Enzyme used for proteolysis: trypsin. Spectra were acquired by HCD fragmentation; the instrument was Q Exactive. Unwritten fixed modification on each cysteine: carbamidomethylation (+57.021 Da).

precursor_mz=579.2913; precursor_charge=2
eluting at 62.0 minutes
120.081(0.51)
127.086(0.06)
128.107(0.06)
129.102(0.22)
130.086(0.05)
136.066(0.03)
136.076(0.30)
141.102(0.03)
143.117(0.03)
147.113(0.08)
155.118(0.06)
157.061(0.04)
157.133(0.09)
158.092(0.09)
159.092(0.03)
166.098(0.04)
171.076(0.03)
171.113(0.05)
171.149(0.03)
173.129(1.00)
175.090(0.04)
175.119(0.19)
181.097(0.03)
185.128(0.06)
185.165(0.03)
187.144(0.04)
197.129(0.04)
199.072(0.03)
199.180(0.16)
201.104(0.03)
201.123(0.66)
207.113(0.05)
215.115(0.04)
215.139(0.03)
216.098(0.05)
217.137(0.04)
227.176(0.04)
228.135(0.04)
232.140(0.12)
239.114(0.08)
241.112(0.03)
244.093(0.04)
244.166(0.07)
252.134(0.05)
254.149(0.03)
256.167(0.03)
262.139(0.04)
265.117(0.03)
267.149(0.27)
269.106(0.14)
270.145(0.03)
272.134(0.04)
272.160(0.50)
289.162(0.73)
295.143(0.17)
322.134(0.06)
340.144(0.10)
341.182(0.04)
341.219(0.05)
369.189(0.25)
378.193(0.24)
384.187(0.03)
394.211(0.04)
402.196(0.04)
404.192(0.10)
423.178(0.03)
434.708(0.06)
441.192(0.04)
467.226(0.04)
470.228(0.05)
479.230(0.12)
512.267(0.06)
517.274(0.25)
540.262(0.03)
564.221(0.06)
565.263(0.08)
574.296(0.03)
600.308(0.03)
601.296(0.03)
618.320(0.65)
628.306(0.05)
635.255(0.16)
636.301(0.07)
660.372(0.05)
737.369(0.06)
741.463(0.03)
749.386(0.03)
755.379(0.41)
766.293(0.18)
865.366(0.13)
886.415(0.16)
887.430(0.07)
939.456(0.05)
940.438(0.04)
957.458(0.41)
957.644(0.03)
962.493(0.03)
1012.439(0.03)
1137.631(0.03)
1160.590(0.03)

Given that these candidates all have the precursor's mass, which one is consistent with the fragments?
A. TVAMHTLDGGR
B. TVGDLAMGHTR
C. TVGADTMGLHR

TVAMHTLDGGR (A). Totals of matched b and y ions: 14 for A, 5 for B and 4 for C.

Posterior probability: 99%
Assignments: 175.119: y1; 232.140: y2; 289.162: y3; 404.192: y4; 517.274: y5; 618.320: y6; 755.379: y7; 378.193: y7++; 886.415: y8; 957.458: y9; 479.230: y9++; 201.123: b2; 272.160: b3; 540.262: b5; 158.092: y1-NH3; 215.115: y2-NH3; 272.134: y3-NH3; 600.308: y6-H2O; 601.296: y6-NH3; 737.369: y7-H2O; 369.189: y7-H2O++; 434.708: y8-H2O++; 940.438: y9-NH3; 470.228: y9-H2O++; 254.149: b3-H2O; 173.129: a2; 244.166: a3; 512.267: a5; 143.117: internal VA-CO; 171.113: internal VA; 187.144: internal TL-CO; 197.129: internal TL-H2O; 215.139: internal TL; 239.114: internal HT; 241.112: internal MH-CO; 269.106: internal MH; 340.144: internal AMH; 441.192: internal AMHT; 467.226: internal HTLD